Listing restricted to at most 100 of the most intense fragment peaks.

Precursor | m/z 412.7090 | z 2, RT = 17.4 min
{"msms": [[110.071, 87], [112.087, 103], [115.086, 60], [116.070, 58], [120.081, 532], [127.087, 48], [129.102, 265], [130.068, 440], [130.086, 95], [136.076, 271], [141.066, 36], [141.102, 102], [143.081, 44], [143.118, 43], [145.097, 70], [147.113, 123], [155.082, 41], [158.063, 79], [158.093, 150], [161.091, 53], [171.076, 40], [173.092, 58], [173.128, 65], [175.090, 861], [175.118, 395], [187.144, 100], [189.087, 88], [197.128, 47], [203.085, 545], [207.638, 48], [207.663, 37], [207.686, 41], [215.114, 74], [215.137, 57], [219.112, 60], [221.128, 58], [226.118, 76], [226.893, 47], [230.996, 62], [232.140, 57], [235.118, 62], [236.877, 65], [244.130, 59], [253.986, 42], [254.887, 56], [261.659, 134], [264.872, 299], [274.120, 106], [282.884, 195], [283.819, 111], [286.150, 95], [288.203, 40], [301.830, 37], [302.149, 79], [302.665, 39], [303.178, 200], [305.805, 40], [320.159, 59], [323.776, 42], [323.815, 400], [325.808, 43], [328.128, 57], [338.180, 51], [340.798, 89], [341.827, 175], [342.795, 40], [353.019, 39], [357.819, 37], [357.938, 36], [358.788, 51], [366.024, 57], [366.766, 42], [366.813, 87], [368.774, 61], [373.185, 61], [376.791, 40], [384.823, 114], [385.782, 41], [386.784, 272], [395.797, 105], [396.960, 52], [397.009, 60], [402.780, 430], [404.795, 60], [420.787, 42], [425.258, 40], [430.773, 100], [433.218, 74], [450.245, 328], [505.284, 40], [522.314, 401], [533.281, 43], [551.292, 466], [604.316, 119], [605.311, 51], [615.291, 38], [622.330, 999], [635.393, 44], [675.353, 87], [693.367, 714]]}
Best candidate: MAATFAGR
Reliability: 99%
Theoretical neutral mass: 823.4011 Da
Bond coverage: 7 of 7
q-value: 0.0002
Measured neutral mass: 823.403 Da
Labelled peaks: 112.087 imm. R-NH3 | 115.086 int(AA-CO) | 120.081 imm. F | 143.081 int(AA) | 145.097 int(AT-CO) | 155.082 int(AT-H2O) | 158.093 y1-NH3 | 173.092 int(AT) | 175.090 a2 | 175.118 y1 | 203.085 b2 | 215.114 y2-NH3 | 219.112 int(FA) | 226.118 int(AAT-H2O) | 232.140 y2 | 244.130 int(AAT) | 274.120 b3 | 286.150 y3-NH3 | 302.149 int(ATF-H2O) | 302.665 y6-H2O(2+) | 303.178 y3 | 320.159 int(ATF) | 338.180 y7-H2O(2+) | 433.218 y4-NH3 | 450.245 y4 | 533.281 y5-H2O | 551.292 y5 | 604.316 y6-H2O | 622.330 y6 | 675.353 y7-H2O | 693.367 y7

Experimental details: The proteins underwent trypsin digestion. Acquired on Q Exactive with HCD.